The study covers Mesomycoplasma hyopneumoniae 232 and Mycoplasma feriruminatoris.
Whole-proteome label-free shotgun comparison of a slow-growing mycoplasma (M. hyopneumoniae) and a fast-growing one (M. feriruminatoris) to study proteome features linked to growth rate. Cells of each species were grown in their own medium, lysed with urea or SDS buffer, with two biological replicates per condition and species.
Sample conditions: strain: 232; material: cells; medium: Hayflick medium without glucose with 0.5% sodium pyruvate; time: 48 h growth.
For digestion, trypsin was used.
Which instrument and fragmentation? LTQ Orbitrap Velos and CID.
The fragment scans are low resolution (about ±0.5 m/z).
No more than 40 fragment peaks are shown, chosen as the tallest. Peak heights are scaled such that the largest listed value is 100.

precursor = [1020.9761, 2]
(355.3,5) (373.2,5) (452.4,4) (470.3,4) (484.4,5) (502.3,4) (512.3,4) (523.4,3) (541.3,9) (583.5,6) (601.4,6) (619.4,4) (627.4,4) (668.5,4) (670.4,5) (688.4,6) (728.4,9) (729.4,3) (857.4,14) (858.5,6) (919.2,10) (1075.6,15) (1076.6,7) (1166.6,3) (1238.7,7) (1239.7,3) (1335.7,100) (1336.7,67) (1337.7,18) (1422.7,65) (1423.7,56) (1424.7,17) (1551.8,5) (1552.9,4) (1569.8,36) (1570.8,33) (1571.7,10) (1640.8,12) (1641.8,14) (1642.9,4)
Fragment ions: 512.3: y4, 627.4: y5 +D, 728.4: y6 +T, 857.4: y7 +E, 1075.6: y9 +AF, 1238.7: y10 +Y, 1335.7: y11 +P, 668.5: y11^2, 1422.7: y12 +S, 1569.8: y13 +F, 1640.8: y14 +A, 619.4: b6, 1551.8: y13-18, 919.2: y16-18^2, 601.4: b6-18, 688.4: b7-18, 1166.6: b11-18, 373.2: a4, 729.4: y6 13C, 858.5: y7 13C, 1076.6: y9 13C, 1239.7: y10 13C, 1336.7: y11 13C, 1423.7: y12 13C, 1552.9: y13-18 13C, 1570.8: y13 13C, 1641.8: y14 13C
Sequences that fit:
1. VSTLAFSPYAFETDSDYK | very high
Elemental formula: C94H133N19O32; Calculated monoisotopic mass: 2039.9364 Da; Share of listed intensity explained: 84%; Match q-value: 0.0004; Protein: Protein p97 cilium adhesin (P97, Q601L9); Taxon: Mesomycoplasma hyopneumoniae